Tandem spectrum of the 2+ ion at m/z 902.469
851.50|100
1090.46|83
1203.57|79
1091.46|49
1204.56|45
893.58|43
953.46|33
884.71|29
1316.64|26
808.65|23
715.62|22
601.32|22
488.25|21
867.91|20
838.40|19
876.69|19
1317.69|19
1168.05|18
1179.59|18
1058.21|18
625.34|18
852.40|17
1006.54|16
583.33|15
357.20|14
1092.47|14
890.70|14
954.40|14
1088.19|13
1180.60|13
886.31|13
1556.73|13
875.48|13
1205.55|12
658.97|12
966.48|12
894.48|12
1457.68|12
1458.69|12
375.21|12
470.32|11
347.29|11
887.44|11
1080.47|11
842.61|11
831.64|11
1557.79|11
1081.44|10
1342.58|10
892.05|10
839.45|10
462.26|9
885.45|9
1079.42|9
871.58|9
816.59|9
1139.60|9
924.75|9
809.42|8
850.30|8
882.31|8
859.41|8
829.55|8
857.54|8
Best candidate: STWLIIHDNVYDVTK (99%)
Modified residues: none
Monoisotopic mass: 1802.9203 Da
Cleavages seen: 13 of 14
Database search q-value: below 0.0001
Measured neutral mass: 1802.923 Da
Stretches of unproven order: S1-T2
Peak annotations:
347.29,y3
462.26,y4
625.34,y5
838.40,y7
953.46,y8
1090.46,y9
1203.57,y10
1316.64,y11
658.97,y11²⁺
715.62,y12²⁺
808.65,y13²⁺
375.21,b3
488.25,b4
601.32,b5
851.50,b7
966.48,b8
1080.47,b9
1179.59,b10
1342.58,b11
1457.68,b12
1556.73,b13
829.55,b14²⁺
357.20,b3-H2O
583.33,b5-H2O
893.58,precursor-H2O²⁺
839.45,y7 13C
852.40,b7 13C
954.40,y8 13C
1091.46,y9 13C
1180.60,b10 13C
1204.56,y10 13C
1317.69,y11 13C
1458.69,b12 13C
1557.79,b13 13C

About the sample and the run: The sample was sourced from Magallana gigas. Sample details: material: gill mitochondria; extract: phosphoprotein-enriched mitochondrial proteins. The protease used was trypsin. Fragment masses are of low resolution, good to about 0.5 m/z.